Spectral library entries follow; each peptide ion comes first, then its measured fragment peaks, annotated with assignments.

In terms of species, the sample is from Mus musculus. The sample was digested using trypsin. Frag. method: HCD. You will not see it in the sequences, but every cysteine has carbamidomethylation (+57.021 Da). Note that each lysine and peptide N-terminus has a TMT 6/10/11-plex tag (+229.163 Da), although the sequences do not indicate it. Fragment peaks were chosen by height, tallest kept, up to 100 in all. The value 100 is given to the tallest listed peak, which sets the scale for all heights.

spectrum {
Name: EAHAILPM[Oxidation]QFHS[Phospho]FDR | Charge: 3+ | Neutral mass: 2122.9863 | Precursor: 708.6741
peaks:
101.072(5) "imm Q"
102.056(2) "imm E"
110.072(35) "imm H"
112.087(3) "imm R-NH3"
115.087(4)
120.081(5) "imm F"
136.076(2)
141.102(3)
153.103(5)
157.134(3)
158.093(1) "y1-NH3"
169.098(1)
173.150(1)
175.120(21) "y1"
176.160(1)
181.098(6)
183.150(1)
198.125(1)
209.104(2) "internal-AH"
213.088(1)
226.120(1)
230.171(14) "tag ion"
245.096(6) "internal-PM[Oxidation]"
248.182(5)
269.660(1)
270.161(42)
283.658(3)
284.159(100) "b3(2+)"
285.135(3) "internal-FH"
290.147(1) "y2"
305.680(9)
309.156(3)
319.176(1)
319.678(66) "b4(2+)"
322.152(2) "y5-H3PO4(2+)"
331.218(1) "a1"
354.156(1)
359.214(8) "b1"
362.222(18)
373.156(4) "internal-PM[Oxidation]Q"
376.219(10) "b5(2+)"
376.277(5)
402.256(3) "a2"
430.252(23) "b2"
432.761(2) "b6(2+)"
437.216(4) "y3"
450.710(1)
451.202(4)
501.235(3)
506.238(8) "y4-H3PO4"
532.216(3)
533.233(1) "y8-H3PO4(2+)"
539.315(7) "a3"
549.761(7)
565.291(1)
567.311(34) "b3"
581.760(4) "y9-H3PO4(2+)"
583.265(1)
610.354(6) "a4"
626.269(1)
627.405(1)
637.346(1)
638.348(45) "b4"
643.297(14) "y5-H3PO4"
644.395(1)
723.437(5) "a5"
750.437(2)
751.432(19) "b5"
790.365(10) "y6-H3PO4"
836.523(1) "a6"
864.515(8) "b6"
901.396(6)
918.425(7) "y7-H3PO4"
924.403(3)
942.417(1)
975.447(1) "b14(2+)"
1001.459(6)
1038.482(1)
1065.455(1) "y8-H3PO4"
1080.505(1)
1081.489(3)
1098.515(29)
1116.526(6)
1162.511(4) "y9-H3PO4"
1211.600(4)
}
Assignment confidence: 99%